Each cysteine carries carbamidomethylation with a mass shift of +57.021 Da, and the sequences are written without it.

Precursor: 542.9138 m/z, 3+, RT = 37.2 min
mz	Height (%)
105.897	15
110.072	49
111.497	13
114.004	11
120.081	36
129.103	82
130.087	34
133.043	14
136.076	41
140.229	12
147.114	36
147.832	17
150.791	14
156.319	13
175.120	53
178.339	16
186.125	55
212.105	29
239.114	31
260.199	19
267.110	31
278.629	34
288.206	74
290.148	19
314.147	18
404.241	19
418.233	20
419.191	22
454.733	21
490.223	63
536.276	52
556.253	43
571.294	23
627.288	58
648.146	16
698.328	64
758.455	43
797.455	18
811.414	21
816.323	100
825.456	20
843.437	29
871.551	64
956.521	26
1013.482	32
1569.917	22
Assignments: y1 +R = 175.120, y2 +D = 290.148, y3 +Q(deam) = 419.191, y4 +H = 556.253, y4^2 = 278.629, y5 +A = 627.288, y5^2 = 314.147, y6 +A = 698.328, y7 +L = 811.414, y9 +SD = 1013.482, b2 +HE = 267.110, b7 = 816.323, a2 = 239.114, imm. H = 110.072, imm. F = 120.081
Putative peptide: HEAFESDLAAHQ(deam)DR
Probability: 99%
Runners-up: none in contention
Modified residues: deamidation on Q12; Formula: C68H99N21O26; Calculated mass: 1625.7070 Da; Precursor error: +7.7 ppm; Share of listed intensity explained: 40%; Cleavages seen: 9 of 13; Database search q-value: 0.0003; Residues whose order the peaks leave open: H1-E2, A3-E5, S6-D7

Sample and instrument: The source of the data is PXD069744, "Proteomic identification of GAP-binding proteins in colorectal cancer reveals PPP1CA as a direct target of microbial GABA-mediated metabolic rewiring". Sample organism: Homo sapiens. Sample conditions: strain: RKO; material: cell lysate; health: colorectal cancer; treatment: vehicle (DMSO). The protease here was trypsin. Acquisition: HCD on Orbitrap Fusion Lumos.